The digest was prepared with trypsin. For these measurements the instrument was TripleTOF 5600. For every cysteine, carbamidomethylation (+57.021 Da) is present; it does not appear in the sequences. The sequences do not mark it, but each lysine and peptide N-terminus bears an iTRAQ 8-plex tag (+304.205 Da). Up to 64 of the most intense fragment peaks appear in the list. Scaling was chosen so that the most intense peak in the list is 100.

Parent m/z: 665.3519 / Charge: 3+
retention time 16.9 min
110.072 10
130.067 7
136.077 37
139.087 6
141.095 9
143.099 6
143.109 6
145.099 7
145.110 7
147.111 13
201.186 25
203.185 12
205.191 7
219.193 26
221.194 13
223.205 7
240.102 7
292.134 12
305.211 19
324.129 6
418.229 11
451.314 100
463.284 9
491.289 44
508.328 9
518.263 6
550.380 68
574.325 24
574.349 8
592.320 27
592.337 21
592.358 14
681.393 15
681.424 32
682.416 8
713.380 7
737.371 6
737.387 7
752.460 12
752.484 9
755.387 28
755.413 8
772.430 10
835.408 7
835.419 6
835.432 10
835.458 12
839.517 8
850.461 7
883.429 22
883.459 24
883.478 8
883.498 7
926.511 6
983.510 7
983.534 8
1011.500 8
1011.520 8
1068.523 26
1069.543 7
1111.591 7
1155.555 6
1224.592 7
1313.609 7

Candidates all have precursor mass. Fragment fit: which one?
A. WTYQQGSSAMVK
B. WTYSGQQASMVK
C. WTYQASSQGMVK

Selected: A, WTYQQGSSAMVK. b and y ions that find a matching peak: 14 for A, 7 for B and 8 for C.

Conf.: secure
Annotated peaks:
immonium Y: 136.077
tag ion: 305.211
y1+: 451.314
b1+: 491.289
y2+: 550.380
b2-H2O+: 574.325
b2+: 592.337
y3+: 681.424
b3-H2O+: 737.387
y4+: 752.460
b3+: 755.413
b4+: 883.459
y6+: 926.511
y7+: 983.534
b5+: 1011.520
b6+: 1068.523
y8+: 1111.591
b7+: 1155.555
b8-H2O+: 1224.592
b9+: 1313.609